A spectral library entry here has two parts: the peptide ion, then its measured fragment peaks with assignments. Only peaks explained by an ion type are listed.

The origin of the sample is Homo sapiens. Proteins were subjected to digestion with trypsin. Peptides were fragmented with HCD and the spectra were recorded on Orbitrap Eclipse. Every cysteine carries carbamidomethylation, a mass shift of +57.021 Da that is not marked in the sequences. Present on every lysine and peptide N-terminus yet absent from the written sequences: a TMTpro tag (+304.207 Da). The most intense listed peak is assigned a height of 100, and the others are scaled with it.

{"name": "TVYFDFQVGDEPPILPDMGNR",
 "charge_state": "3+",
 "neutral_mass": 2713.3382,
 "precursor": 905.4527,
 "peaks": [[120.080, 60, "imm(F)"], [136.075, 20, "imm(Y)"], [175.118, 15, "y1"], [183.148, 19, "PI-CO internal"], [211.143, 18, "PI internal"], [235.107, 15, "FD-CO internal"], [263.101, 15, "FD internal"], [305.213, 32, "tag ion"], [406.261, 18, "b1"], [477.222, 46, "y4"], [505.328, 43, "b2"], [555.290, 34, "y10^2"], [668.391, 52, "b3"], [689.301, 59, "y6"], [802.386, 30, "y7"], [815.459, 15, "b4"], [930.485, 100, "b5"], [1012.521, 34, "y9"], [1077.555, 20, "b6"], [1109.573, 71, "y10"], [1205.613, 19, "b7"], [1410.662, 21, "y13"]]}
Confidence: high, 99%

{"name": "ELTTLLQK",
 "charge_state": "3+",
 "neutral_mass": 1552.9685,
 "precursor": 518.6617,
 "peaks": [[226.162, 5, "y1^2"], [242.149, 5, "LQ internal"], [281.678, 19, "y2-NH3^2"], [290.192, 5, "y2^2"], [305.213, 16, "tag ion"], [434.255, 36, "b1"], [451.318, 100, "y1"], [547.339, 32, "b2"], [561.365, 11, "y2-H2O"], [562.349, 41, "y2-NH3"], [579.376, 82, "y2"], [630.375, 28, "b3-H2O"], [648.386, 28, "b3"], [692.459, 33, "y3"], [721.438, 7, "a4"], [731.422, 82, "b4-H2O"], [749.433, 93, "b4"], [834.522, 11, "a5"], [844.506, 18, "b5-H2O"], [862.516, 42, "b5"], [975.599, 6, "b6"]]}
Confidence: high, 99%

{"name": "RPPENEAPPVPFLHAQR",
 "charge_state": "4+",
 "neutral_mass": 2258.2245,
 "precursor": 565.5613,
 "peaks": [[110.071, 2, "imm(H)"], [175.118, 3, "y1"], [217.133, 6, "PF-CO internal"], [245.128, 5, "PF internal"], [256.139, 6, "y4^2"], [294.180, 2, "PPV internal"], [303.177, 1, "y2"], [312.681, 2, "y5^2"], [374.213, 6, "y3"], [386.215, 2, "y6^2"], [434.742, 11, "y7^2"], [449.756, 7, "b5^2"], [494.246, 2, "y4-NH3"], [511.272, 14, "y4"], [514.276, 40, "b6^2"], [549.795, 100, "b7^2"], [598.321, 23, "b8^2"], [624.355, 11, "y5"], [646.847, 8, "b9^2"], [696.381, 19, "b10^2"], [771.423, 9, "y6"], [818.441, 2, "b12^2"], [868.475, 36, "y7"], [1027.544, 2, "b6"], [1064.594, 2, "y9"], [1070.587, 1, "a7"], [1098.581, 6, "b7"]]}
Confidence: high, 99%

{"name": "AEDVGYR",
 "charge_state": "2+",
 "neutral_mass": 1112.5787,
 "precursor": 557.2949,
 "peaks": [[136.075, 12, "imm(Y)"], [158.092, 7, "y1-NH3"], [175.118, 21, "y1"], [193.096, 4, "GY-CO internal"], [221.091, 2, "GY internal"], [305.213, 2, "tag ion"], [321.155, 6, "y2-NH3"], [338.181, 3, "y2"], [376.250, 5, "b1"], [378.176, 7, "y3-NH3"], [395.202, 5, "y3"], [477.244, 5, "y4-NH3"], [494.271, 100, "y4"], [505.292, 5, "b2"], [548.289, 3, "precursor-H2O^2"], [592.271, 2, "y5-NH3"], [609.297, 10, "y5"], [620.319, 49, "b3"], [719.387, 6, "b4"], [738.339, 2, "y6"], [776.408, 18, "b5"]]}
Confidence: high, 99%

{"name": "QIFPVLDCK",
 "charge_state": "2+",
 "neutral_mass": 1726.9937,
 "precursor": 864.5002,
 "peaks": [[120.080, 19, "imm(F)"], [305.213, 31, "tag ion"], [405.276, 13, "a1"], [433.271, 100, "b1"], [451.318, 30, "y1"], [518.360, 13, "a2"], [546.355, 53, "b2"], [611.348, 31, "y2"], [665.427, 10, "a3"], [693.422, 35, "b3"], [726.374, 14, "y3"], [839.458, 9, "y4"], [840.462, 9, "y4+i"], [1035.578, 24, "y6"], [1036.581, 31, "y6+i"]]}
Confidence: high, 99%

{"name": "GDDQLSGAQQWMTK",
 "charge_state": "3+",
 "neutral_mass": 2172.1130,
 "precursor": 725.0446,
 "peaks": [[159.091, 35, "imm(W)"], [200.102, 8, "AQ internal"], [216.097, 10, "SGA internal"], [257.123, 17, "QQ internal"], [305.213, 17, "tag ion"], [344.155, 8, "SGAQ internal"], [451.318, 62, "y1"], [477.261, 16, "b2"], [552.366, 87, "y2"], [592.287, 40, "b3"], [683.405, 73, "y3"], [720.345, 100, "b4"], [805.435, 14, "a5"], [833.429, 38, "b5"], [869.483, 39, "y4"], [902.449, 10, "b6-H2O"], [920.461, 25, "b6"], [959.471, 8, "b7-H2O"], [977.482, 20, "b7"], [980.516, 8, "y5-NH3"], [997.543, 8, "y5"], [1020.524, 12, "a8"], [1048.518, 38, "b8"], [1176.575, 20, "b9"], [1304.636, 11, "b10"]]}
Confidence: high, 99%